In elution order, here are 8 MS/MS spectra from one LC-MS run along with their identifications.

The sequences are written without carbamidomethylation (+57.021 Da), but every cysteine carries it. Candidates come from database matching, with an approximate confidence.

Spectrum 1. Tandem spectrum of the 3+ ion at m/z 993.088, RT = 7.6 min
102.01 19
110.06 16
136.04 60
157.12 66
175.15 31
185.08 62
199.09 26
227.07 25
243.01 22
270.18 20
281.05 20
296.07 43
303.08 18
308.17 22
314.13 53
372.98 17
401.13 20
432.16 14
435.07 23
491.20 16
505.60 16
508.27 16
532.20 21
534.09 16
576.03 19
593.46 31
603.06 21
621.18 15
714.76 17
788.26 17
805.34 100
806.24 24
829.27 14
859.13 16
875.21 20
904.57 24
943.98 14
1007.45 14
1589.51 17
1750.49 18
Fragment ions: 805.34: y7, 157.12: y1-18 or a2, 185.08: b2, 136.04: imm. Y, 314.13: b3, 296.07: b3-18, 175.15: y1, 806.24: y7 isotope, 401.13: b4, 875.21: y15^2, 303.08: y3, 788.26: y7-17, 1589.51: y14, 110.06: imm. H, 621.18: b6, 943.98: y16^2, 1007.45: y9, 432.16: b8^2
Candidates:
* SPESGYIEVEHCHGECVSDTQLCGAR, probability 90%

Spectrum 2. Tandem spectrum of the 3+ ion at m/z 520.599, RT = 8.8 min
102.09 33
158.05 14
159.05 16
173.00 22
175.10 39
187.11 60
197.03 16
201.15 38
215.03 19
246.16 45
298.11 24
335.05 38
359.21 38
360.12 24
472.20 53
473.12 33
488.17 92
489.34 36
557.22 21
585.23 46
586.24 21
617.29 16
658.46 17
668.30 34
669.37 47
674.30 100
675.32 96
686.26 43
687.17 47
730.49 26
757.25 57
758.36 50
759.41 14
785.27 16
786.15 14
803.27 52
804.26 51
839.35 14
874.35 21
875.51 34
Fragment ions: 674.30: y6, 488.17: y4 or y9^2, 757.25: b6, 472.20: b3 or b8^2, 803.27: y7, 585.23: b4, 246.16: y2, 686.26: b5, 175.10: y1, 359.21: y3, 668.30: b5-18, 874.35: y8, 586.24: b4 isotope, 557.22: a4, 617.29: y5, 159.05: imm. W, 785.27: y7-18, 158.05: y1-17
Candidates:
* RWELTAEGEEIAR, probability 99%

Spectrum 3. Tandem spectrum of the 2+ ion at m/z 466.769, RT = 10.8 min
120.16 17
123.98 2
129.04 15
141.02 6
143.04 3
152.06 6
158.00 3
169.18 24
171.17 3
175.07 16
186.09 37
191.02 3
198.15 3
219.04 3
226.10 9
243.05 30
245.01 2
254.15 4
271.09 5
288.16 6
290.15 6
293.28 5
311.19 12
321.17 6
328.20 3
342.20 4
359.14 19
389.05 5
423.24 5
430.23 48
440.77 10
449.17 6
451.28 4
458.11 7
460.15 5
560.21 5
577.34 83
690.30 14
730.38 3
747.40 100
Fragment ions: 747.40: y7, 577.34: y5, 430.23: y4, 186.09: b2, 243.05: b3, 359.14: y3, 120.16: imm. F, 175.07: y1, 690.30: y6, 226.10: b3-17, 288.16: y2, 271.09: y2-17, 560.21: y5-17, 342.20: y3-17, 328.20: a4
Candidates:
* GQGLFAALR, probability 99%

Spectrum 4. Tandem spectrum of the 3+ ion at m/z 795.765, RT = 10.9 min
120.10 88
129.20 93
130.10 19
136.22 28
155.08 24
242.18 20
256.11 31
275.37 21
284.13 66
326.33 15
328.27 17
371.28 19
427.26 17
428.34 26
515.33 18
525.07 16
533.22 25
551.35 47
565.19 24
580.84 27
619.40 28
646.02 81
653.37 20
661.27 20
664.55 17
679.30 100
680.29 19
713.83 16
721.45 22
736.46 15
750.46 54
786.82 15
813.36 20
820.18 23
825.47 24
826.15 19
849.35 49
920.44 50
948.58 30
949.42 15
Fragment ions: 679.30: y6 or b6, 120.10: imm. F, 646.02: y13^2, 750.46: y7, 920.44: y9, 849.35: b8, 948.58: b9, 136.22: imm. Y, 533.22: b5-17, 565.19: y5-17, 825.47: y16^2, 275.37: y2 or b5^2, 661.27: b6-18 or y6-18, 525.07: y4, 736.46: b7, 949.42: b9 isotope
Candidates:
* KPPNLEGIVFPGESGLAPGSYKK, probability 90%

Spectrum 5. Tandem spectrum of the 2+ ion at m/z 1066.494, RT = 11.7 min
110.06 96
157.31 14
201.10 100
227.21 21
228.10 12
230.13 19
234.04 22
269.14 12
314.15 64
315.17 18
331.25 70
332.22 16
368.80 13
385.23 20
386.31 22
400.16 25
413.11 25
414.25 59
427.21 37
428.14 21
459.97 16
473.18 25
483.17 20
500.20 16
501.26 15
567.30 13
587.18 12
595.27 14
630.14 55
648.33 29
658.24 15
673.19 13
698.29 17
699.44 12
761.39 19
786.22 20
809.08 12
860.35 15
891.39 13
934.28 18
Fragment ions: 201.10: b2, 331.25: y3, 314.15: b3, 427.21: b4, 234.04: y2, 658.24: y6-17, 891.39: y8
Candidates:
* AELLVQMDGVGGASENDDPSK, probability 90%

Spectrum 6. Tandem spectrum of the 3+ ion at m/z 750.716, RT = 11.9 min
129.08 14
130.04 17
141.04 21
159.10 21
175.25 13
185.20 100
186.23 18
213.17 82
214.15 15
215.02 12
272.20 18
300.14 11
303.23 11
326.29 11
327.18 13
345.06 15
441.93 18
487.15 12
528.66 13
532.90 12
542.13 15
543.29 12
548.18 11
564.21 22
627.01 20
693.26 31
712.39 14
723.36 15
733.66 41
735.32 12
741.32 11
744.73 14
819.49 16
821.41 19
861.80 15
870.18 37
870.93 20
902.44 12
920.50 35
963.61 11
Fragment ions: 185.20: a2, 213.17: b2, 733.66: y12^2, 870.18: y15^2, 693.26: y5, 564.21: y4, 159.10: imm. W, 627.01: y10^2, 821.41: y6, 744.73: precursor-18^3, 175.25: y1, 303.23: y2, 326.29: b3
Candidates:
* LVIWGTDVNVATCKENFQR, probability 99%

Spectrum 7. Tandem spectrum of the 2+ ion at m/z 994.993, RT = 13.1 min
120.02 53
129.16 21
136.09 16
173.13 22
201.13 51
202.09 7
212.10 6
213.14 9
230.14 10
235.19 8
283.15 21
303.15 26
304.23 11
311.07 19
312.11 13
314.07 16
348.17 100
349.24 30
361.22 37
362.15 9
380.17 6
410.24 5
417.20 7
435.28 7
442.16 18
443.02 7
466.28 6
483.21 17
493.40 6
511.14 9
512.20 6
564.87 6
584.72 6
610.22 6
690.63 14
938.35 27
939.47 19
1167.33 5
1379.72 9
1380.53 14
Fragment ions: 348.17: b3, 120.02: imm. F, 201.13: b2, 361.22: y3, 938.35: y8, 173.13: a2, 939.47: y8 isotope, 483.21: a4, 136.09: imm. Y, 690.63: y12^2, 1379.72: y12, 362.15: y3 isotope, 511.14: b4, 493.40: b4-18, 610.22: b5
Candidates:
* SIFYVPDTKPSMFDVSR, probability 90%

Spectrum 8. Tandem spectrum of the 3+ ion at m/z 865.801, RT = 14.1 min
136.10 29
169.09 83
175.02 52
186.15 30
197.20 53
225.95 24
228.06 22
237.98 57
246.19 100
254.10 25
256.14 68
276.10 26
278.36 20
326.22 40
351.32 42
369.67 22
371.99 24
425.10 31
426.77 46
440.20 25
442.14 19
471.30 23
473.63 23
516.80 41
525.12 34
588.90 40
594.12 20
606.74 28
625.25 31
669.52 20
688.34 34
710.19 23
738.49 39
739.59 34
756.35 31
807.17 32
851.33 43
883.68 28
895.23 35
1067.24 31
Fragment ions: 246.19: y2, 256.14: b2, 175.02: y1, 426.77: b9^2, 851.33: y7, 738.49: b8, 625.25: b7, 471.30: b5, 369.67: b8^2, 228.06: a2 or y2-18
Candidates:
* VRASGPGLNASGIPASLPVEFTIDAR, probability 90%

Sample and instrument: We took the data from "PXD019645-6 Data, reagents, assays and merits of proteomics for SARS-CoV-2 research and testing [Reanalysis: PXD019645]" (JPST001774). Digest: trypsin. Analysis was carried out on Orbitrap Fusion Lumos. Expect fragment mass errors of up to 0.5 m/z.